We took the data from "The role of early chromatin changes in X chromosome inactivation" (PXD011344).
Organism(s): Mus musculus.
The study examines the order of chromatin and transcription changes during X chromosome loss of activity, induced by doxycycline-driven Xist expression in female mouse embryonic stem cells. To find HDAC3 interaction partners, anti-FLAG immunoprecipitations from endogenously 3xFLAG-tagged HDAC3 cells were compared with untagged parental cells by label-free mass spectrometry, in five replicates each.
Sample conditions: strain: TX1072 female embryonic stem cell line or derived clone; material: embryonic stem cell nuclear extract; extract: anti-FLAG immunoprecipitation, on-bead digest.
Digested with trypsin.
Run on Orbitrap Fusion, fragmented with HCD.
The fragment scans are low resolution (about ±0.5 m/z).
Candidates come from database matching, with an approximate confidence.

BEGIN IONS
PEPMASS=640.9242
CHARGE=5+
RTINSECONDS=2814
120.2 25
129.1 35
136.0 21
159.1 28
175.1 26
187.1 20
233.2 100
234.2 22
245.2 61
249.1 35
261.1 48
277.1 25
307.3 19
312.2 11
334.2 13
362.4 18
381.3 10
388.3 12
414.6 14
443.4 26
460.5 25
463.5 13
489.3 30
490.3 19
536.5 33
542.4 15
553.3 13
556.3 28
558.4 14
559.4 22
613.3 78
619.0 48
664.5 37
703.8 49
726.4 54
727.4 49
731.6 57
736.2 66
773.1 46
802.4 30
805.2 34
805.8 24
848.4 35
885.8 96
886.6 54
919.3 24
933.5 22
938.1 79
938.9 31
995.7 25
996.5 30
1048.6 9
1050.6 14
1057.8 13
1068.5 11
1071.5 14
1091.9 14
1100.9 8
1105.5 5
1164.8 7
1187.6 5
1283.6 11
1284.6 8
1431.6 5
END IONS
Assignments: {"y1 +R": 175.1, "y2 +H": 312.2, "y4 +PF": 556.3, "y5 +G": 613.3, "y5²⁺": 307.3, "y7²⁺ +SQ": 414.6, "y8²⁺ +G": 443.4, "y9 +W": 1071.5, "y9²⁺": 536.5, "y11 +PD": 1283.6, "y13²⁺ +PA": 726.4, "y18²⁺": 995.7, "y22³⁺": 805.2, "y23³⁺ +E": 848.4, "b2 +IF": 261.1, "b10²⁺": 542.4, "b21³⁺": 773.1, "b22²⁺ +G": 1187.6, "y19-H2O²⁺": 1050.6, "b15-H2O²⁺": 802.4, "a2": 233.2, "y26³⁺ or y17-H2O²⁺": 938.1, "F immonium": 120.2, "W immonium": 159.1, "y11+i": 1284.6}
Plausible peptides:
- IFEGVLESHAKPESPKPAPDWGSQGPFHR	almost certain, 99%
PTMs: none
Elemental formula: C146H214N40O42
Theoretical neutral mass: 3199.5839 Da
Intensity explained: 43%
Bond coverage: 14 of 28
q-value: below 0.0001
Protein's organism: Mus musculus
Neutral mass: 3199.585 Da